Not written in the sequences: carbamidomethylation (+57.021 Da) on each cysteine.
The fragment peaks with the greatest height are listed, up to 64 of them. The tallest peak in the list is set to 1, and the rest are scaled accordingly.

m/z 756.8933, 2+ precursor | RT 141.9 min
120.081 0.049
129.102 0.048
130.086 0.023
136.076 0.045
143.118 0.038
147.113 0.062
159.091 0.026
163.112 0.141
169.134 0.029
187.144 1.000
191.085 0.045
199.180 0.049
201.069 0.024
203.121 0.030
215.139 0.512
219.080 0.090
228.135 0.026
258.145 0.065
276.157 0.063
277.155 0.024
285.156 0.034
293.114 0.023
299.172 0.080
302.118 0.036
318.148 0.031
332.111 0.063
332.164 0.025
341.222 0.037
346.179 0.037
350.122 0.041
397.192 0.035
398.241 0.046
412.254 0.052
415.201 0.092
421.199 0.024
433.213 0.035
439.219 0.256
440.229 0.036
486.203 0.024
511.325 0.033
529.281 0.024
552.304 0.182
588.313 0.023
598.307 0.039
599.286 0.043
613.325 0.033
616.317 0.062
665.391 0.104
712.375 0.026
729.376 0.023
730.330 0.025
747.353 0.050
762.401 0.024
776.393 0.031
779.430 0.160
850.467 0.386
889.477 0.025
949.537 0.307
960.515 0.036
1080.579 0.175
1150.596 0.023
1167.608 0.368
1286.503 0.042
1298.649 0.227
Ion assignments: 147.113 = y1+, 129.102 = y1-H2O+, 130.086 = y1-NH3+, 398.241 = b4-CH4SO+, 511.325 = b5-CH4SO+, 136.076 = Y immonium
Match: KSVM(ox)LYAAEM(ox)IPK (50%)

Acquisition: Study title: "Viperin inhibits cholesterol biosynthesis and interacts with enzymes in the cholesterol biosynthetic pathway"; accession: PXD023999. Organism(s): Homo sapiens. Sample conditions: strain: HEK293T; material: cells; genotype: 3x-FLAG-viperin overexpression; treatment: anti-FLAG pull-down; extract: anti-FLAG immunoprecipitation. For digestion, trypsin was used. The measurements used Orbitrap Fusion as the mass spectrometer and HCD for fragmentation.